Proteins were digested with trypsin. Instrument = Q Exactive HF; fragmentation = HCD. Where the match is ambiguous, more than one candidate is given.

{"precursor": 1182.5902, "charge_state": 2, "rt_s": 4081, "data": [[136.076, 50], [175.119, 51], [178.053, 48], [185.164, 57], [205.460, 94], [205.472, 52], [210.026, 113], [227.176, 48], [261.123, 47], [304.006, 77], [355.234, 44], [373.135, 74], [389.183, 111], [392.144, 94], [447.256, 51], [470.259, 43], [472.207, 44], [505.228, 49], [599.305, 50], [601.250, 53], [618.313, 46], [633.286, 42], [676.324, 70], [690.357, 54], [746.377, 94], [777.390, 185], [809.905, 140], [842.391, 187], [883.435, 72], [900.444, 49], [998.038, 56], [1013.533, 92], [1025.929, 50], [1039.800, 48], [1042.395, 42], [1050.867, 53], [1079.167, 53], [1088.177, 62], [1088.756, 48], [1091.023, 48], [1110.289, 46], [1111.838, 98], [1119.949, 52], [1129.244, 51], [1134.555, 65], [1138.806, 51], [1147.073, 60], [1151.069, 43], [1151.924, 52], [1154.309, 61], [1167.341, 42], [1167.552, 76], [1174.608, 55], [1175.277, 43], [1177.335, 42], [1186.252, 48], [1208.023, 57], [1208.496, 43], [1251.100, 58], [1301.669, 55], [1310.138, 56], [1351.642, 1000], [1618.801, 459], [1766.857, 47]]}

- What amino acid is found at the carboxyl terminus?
  R, arginine.

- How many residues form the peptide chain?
  21 amino acid residues.

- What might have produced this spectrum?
  LLQDEFPGIPSPLDAAVEC[Carbamidomethyl]HR
Confidence: 99%
Runners-up: none close

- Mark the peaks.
  y1 at 175.119; b2 at 227.176; b3 at 355.234; internal QDE at 373.135; internal DEF at 392.144; b4 at 470.259; y3 at 472.207; b5 at 599.305; y4 at 601.250; y12²⁺ at 676.324; b6 at 746.377; y15²⁺ at 809.905; y7 at 842.391; y16²⁺ at 883.435; b8 at 900.444; b9 at 1013.533; y10 at 1167.552; y12 at 1351.642; y15 at 1618.801

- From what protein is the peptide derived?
  Hemopexin (HPX, P02790), residues 131 to 151.